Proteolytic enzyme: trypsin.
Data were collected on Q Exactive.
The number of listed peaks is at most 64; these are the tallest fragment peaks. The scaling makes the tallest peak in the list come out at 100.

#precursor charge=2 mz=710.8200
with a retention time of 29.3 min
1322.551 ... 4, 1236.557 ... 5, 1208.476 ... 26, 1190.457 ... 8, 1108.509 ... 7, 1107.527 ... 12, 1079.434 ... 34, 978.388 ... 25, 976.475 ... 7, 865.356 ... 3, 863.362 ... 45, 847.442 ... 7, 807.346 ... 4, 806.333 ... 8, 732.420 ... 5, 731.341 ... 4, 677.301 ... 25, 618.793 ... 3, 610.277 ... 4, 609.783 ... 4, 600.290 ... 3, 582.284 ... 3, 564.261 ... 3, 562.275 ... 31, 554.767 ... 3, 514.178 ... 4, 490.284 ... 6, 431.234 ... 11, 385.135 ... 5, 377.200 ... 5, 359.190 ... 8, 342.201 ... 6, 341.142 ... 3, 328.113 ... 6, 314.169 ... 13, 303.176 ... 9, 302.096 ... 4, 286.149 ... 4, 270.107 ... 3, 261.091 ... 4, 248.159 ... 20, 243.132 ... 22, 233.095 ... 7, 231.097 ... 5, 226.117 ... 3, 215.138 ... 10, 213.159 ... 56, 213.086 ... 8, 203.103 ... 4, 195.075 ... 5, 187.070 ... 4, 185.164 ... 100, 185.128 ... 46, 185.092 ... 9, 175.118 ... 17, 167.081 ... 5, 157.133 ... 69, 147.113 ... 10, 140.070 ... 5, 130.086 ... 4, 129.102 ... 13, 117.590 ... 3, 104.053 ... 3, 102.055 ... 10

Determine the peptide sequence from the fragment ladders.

The neutral mass is 1419.625 Da for the 2+ precursor at m/z 710.8200.

Beginning at water plus a proton (19.018), read the y ions from the C-terminus:
y1 175.118: +156.100 = R
y2 303.176: +128.058 = Q
y3 431.234: +128.058 = Q
y4 562.275: +131.041 = M
y5 677.301: +115.026 = D
y? 863.362: +186.061 = a gap consistent with W, or A + D, or E + G
y? 978.388: +115.026 = D
y? 1079.434: +101.046 = T
y? 1208.476: +129.042 = E
The last y ion falls 212.16 short of MH+, which corresponds to a gap consistent with L/I + V

b ladder from the N-terminus, baseline proton = 1.007:
b2 213.159: +212.152 = a gap consistent with L/I + V
b3 342.201: +129.042 = E

Combined: [gap 212.152]ETD[gap 186.061]DMQQR. These steps give only the mass of each gap.

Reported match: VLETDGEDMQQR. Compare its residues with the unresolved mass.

VL accounts for the 212.152 gap (calc. 212.152).
GE accounts for the 186.061 gap (calc. 186.064).
Total: 1419.630 Da calculated, 1419.625 Da from the precursor.

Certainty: 99%
Peak identities: y1 at 175.118, y2 at 303.176, y3 at 431.234, y4 at 562.275, y5 at 677.301, y7 at 863.362, y8 at 978.388, y9 at 1079.434, y10 at 1208.476, b2 at 213.159, b3 at 342.201, y2-NH3 at 286.149, y10-H2O at 1190.457, a2 at 185.164, internal-GE at 187.070, internal-ET-CO at 203.103, internal-ET-H2O at 213.086, internal-LE-CO at 215.138, internal-ET at 231.097, internal-LE at 243.132, internal-DGE at 302.096, immonium E at 102.055, immonium M at 104.053
Looks chimeric with: ALEMEDNKLETK, charge 2, m/z 710.85; its peaks: y1 at 147.113, b2 at 185.128, y2 at 248.159, b3 at 314.169, y3 at 377.200, y4 at 490.284, y6 at 732.420, y7 at 847.442, y9 at 1107.527